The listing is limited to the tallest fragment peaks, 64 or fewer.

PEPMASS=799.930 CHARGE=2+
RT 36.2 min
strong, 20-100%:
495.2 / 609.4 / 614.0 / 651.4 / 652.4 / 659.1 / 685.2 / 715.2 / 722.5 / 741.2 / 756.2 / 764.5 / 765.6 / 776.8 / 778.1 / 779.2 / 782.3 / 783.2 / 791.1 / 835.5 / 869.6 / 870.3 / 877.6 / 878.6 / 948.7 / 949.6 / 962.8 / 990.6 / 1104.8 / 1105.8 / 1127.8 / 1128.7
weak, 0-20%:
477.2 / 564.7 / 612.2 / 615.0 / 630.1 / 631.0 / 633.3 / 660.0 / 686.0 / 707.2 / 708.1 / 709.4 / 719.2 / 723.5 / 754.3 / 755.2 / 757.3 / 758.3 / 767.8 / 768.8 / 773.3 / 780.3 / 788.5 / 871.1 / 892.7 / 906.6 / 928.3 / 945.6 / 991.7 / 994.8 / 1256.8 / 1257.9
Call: TQLEHILLRPDTY [99%]
Modifications: none | Elemental formula: C72H115N19O22 | Share of listed intensity explained: 50% | Bond coverage: 8 of 12 | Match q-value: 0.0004 | Neutral mass: 1597.845 Da | Termini: one end was not made by the enzyme | Order not shown by the fragments: T1-L3, P10-D11, T12-Y13
Peak identities: 495.2 -> y4+ | 651.4 -> y5+ | 764.5 -> y6+ | 877.6 -> y7+ | 990.6 -> y8+ | 1127.8 -> y9+ | 1256.8 -> y10+ | 609.4 -> b5+ | 722.5 -> b6+ | 835.5 -> b7+ | 948.7 -> b8+ | 1104.8 -> b9+ | 659.1 -> b11++ | 791.1 -> parent-H2O++ | 652.4 -> y5+ M+1 | 723.5 -> b6+ M+1 | 765.6 -> y6+ M+1 | 878.6 -> y7+ M+1 | 949.6 -> b8+ M+1 | 991.7 -> y8+ M+1 | 1105.8 -> b9+ M+1 | 1128.7 -> y9+ M+1

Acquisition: In terms of species, the sample is from Homo sapiens. Protease: trypsin. The fragment scans are low resolution (about ±0.5 m/z).